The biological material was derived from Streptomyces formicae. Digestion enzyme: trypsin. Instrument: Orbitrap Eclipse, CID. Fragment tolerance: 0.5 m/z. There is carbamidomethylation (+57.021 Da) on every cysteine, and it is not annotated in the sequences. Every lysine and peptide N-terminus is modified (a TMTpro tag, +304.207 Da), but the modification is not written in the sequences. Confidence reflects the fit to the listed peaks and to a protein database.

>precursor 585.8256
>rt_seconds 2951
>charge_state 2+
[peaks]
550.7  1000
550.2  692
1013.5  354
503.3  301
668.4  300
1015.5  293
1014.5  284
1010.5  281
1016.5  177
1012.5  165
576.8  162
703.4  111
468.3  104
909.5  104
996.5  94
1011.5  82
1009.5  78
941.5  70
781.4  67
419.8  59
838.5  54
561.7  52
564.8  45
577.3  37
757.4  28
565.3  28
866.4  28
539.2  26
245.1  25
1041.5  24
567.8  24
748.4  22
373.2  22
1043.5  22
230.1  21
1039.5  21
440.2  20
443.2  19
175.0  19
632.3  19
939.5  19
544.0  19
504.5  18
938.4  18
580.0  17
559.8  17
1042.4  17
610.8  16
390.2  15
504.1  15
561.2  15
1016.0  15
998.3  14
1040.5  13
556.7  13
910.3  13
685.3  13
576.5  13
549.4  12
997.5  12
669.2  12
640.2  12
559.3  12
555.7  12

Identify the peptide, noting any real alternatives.
YAEIGASR
Assignment confidence: 0.99

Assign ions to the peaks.
mz,ion
503.3,y5
703.4,y7
468.3,b1
539.2,b2
668.4,b3
781.4,b4
838.5,b5
909.5,b6
996.5,b7
245.1,y2-NH3
373.2,y4-NH3
576.8,p-H2O++
504.1,y5 isotope
669.2,b3 isotope
910.3,b6 isotope
997.5,b7 isotope